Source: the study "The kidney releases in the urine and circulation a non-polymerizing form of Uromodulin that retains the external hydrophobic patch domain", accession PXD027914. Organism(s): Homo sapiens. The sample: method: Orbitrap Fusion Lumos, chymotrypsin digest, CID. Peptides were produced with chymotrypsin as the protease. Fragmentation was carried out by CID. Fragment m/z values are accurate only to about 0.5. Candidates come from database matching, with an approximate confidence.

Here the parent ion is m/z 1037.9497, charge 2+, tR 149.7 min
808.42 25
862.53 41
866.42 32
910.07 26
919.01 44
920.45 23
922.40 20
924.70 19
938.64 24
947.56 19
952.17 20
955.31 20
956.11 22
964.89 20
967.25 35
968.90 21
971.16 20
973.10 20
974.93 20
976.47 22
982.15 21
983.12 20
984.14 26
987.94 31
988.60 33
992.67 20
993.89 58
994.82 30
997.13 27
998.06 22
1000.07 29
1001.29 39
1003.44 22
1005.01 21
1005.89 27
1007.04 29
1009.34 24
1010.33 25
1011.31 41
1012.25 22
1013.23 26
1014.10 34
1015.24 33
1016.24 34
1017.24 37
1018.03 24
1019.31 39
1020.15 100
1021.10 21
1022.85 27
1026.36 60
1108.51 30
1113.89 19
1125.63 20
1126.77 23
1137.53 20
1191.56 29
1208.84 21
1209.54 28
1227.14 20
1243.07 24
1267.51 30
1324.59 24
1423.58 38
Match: VDAM[Oxidation]DFINDATDVNDALGY 0.90
Modified residues: oxidation on M4 | Molecular formula: C88H131N21O35S | Theoretical neutral mass: 2073.8837 Da | Mass error: +0.5 ppm | Explained intensity: 16% | Bonds covered: 6 of 18 | Protein match: Collagen alpha-1(VI) chain (COL6A1, P12109) | Cleavage: one end was not made by the enzyme
Peaks accounted for:
1423.58	b13
967.25	y9
866.42	y8
1108.51	b10
1267.51	y12
1191.56	b11-H2O
1209.54	b11
808.42	b7
1324.59	b12
922.40	b8